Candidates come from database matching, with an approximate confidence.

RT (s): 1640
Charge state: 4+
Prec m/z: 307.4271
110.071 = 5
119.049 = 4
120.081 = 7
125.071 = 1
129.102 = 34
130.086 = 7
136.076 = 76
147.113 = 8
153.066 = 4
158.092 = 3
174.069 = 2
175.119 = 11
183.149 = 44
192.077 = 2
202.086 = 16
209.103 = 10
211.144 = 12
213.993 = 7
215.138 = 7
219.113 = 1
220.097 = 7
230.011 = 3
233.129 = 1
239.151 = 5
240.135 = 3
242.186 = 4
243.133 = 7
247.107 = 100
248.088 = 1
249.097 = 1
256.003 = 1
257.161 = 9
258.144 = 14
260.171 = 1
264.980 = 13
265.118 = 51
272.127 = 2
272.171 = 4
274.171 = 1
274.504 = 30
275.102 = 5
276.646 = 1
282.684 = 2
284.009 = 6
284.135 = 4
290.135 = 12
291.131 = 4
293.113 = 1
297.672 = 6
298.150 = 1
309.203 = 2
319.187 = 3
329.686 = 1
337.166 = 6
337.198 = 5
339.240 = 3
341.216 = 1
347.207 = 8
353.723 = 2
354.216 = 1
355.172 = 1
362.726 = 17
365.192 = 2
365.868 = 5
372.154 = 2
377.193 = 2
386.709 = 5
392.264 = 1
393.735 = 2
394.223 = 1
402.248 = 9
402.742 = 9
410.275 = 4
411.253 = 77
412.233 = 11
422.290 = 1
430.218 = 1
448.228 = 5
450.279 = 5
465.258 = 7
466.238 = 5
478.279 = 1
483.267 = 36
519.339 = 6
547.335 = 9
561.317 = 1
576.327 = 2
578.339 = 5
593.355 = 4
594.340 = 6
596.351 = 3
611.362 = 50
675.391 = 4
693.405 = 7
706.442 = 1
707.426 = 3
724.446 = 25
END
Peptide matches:
  IEYPLKAHQK | 99%
Modified residues: none | Formula: C57H91N15O15 | Precursor mass error: -2.1 ppm | Share of listed intensity explained: 65% | Backbone bonds with an ion: 7 of 9 | Protein match: Hypoxia-inducible factor 1-alpha inhibitor (HIF1AN, Q9NWT6) | Residues: 306-315 | Taxon: Homo sapiens | Observed mass: 1225.679 Da
Peak annotations: {"147.113": "y1", "412.233": "y3", "483.267": "y4", "611.362": "y5", "724.446": "y6", "362.726": "y6^2", "411.253": "y7^2", "274.504": "y7^3", "243.133": "b2", "129.102": "y1-18", "130.086": "y1-17", "257.161": "y2-18", "258.144": "y2-17", "465.258": "y4-18", "466.238": "y4-17", "594.340": "y5-17", "297.672": "y5-17^2", "707.426": "y6-17", "354.216": "y6-17^2", "402.742": "y7-17^2", "215.138": "a2", "183.149": "internal PL-28", "209.103": "internal AH", "211.144": "internal PL", "242.186": "internal LK", "265.118": "internal EY-28", "275.102": "internal EY-18", "293.113": "internal EY", "337.198": "internal KAH", "339.240": "internal PLK", "410.275": "internal PLKA", "450.279": "internal LKAH", "547.335": "internal PLKAH", "675.391": "internal PLKAHQ", "110.071": "immonium H", "136.076": "immonium Y"}

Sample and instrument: Sample from Homo sapiens. The protease used was trypsin. The peptide ions were fragmented by HCD.